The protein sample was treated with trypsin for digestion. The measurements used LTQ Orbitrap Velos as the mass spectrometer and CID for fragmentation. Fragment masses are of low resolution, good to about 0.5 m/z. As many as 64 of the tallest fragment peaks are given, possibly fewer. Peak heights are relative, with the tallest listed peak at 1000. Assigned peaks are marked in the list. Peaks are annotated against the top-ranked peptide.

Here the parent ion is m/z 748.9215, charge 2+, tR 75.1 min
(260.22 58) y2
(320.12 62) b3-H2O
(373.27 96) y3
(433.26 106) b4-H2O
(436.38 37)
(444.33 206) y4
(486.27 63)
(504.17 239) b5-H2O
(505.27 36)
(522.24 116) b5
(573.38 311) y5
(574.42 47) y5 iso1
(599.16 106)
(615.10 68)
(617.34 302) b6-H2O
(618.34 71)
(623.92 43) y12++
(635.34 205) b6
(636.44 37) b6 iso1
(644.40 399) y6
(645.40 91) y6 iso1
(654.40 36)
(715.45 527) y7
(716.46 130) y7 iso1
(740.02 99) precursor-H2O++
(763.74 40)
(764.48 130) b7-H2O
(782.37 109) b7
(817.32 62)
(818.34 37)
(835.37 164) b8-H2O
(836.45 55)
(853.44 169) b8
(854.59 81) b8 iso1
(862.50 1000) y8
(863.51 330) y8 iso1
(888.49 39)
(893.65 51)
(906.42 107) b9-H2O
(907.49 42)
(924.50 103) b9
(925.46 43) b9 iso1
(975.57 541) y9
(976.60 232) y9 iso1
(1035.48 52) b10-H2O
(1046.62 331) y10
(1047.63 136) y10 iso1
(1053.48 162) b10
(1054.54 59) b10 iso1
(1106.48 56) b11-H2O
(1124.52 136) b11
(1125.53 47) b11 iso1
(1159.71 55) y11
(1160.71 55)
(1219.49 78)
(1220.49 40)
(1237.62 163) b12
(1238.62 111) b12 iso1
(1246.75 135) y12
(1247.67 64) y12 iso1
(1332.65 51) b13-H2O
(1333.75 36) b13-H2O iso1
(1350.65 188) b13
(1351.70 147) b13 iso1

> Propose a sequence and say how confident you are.
1. SYSLALFAAEALLK - high, 99%